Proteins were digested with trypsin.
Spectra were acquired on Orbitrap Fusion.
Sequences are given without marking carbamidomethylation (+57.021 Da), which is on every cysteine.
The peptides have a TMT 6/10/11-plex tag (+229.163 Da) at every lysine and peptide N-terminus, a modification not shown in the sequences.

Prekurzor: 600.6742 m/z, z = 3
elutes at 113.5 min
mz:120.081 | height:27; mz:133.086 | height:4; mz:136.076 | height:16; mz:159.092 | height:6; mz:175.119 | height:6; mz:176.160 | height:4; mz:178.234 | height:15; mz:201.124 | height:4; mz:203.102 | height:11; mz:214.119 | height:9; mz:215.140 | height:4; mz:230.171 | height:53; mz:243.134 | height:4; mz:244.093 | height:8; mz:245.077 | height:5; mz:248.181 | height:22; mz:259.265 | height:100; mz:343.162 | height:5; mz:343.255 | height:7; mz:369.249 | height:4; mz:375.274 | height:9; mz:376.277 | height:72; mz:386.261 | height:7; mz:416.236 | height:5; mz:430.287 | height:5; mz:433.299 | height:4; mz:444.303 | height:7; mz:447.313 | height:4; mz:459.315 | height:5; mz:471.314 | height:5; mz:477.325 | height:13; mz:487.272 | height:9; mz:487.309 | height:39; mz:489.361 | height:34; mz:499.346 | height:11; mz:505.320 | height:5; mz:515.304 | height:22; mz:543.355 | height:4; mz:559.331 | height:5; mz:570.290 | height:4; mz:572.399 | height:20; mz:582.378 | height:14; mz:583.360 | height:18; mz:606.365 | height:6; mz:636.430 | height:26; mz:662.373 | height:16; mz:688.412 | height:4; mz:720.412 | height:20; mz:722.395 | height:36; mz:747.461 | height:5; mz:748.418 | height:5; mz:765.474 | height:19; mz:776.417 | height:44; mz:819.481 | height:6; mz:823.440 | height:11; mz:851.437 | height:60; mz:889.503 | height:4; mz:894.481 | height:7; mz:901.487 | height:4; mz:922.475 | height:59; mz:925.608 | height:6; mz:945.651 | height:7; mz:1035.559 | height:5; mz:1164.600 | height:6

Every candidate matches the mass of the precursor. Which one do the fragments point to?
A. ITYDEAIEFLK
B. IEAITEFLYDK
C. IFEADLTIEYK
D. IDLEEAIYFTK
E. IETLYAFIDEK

Best fit: A
b and y ions matched in the spectrum: 11 for A, 2 for B, 2 for C, 3 for D and 3 for E.

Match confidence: probable, 90%
Peak identities: 120.081 is immonium F; 136.076 is immonium Y; 230.171 is cleaved tag; 343.255 is b(1); 376.277 is y(1); 444.303 is b(2); 489.361 is y(2); 636.430 is y(3); 722.395 is b(4); 747.461 is y(4)-H2O; 765.474 is y(4); 823.440 is a(5); 851.437 is b(5); 894.481 is a(6); 922.475 is b(6); 1035.559 is b(7); 1164.600 is b(8)